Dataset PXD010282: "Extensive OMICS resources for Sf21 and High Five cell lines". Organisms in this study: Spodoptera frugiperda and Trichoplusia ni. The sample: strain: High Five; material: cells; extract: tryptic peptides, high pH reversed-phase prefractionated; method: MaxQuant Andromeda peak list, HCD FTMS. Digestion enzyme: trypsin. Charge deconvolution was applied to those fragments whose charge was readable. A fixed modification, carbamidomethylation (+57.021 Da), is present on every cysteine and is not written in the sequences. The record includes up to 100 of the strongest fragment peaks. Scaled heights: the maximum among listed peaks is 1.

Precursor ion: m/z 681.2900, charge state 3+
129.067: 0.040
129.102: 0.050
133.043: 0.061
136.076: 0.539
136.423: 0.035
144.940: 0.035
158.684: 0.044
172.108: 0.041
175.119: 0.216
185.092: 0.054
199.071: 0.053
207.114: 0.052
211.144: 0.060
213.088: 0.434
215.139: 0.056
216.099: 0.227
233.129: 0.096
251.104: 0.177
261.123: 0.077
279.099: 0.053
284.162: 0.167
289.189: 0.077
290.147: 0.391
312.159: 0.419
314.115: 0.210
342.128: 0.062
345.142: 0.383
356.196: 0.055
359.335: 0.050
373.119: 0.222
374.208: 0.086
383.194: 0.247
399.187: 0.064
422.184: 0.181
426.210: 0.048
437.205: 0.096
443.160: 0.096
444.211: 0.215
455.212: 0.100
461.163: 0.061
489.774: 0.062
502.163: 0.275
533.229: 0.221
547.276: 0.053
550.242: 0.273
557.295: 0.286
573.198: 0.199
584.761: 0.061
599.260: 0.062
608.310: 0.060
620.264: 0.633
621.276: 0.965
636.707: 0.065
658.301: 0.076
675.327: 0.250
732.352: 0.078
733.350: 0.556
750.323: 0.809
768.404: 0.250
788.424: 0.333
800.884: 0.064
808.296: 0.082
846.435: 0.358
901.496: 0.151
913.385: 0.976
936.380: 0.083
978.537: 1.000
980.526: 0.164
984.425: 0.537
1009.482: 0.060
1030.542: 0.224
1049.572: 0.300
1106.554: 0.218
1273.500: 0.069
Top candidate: TNEVLPDCEAYEAQCSR
Conf.: 99%
Share of listed intensity explained: 42%
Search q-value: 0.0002
Source protein: Hemolin (LOC113507179, A0A7E5WY89)
Residues: 2521-2537
Measured neutral mass: 2040.848 Da
Residues whose order the peaks leave open: T1-N2, P6-D7, C8-E9, C15-S16
Fragment annotation: 133.04 imm. C(cam); 136.08 imm. Y; 175.12 y1+; 199.07 b2-NH3+; 216.10 b2+; 345.14 b3+; 373.12 internal PDC; 422.18 y3+; 444.21 b4+; 502.16 internal PDCE; 550.24 y4+; 557.30 b5+; 573.20 internal PDCEA; 621.28 y5+; 750.32 y6+; 913.39 y7+; 984.43 y8+; 1273.50 y10+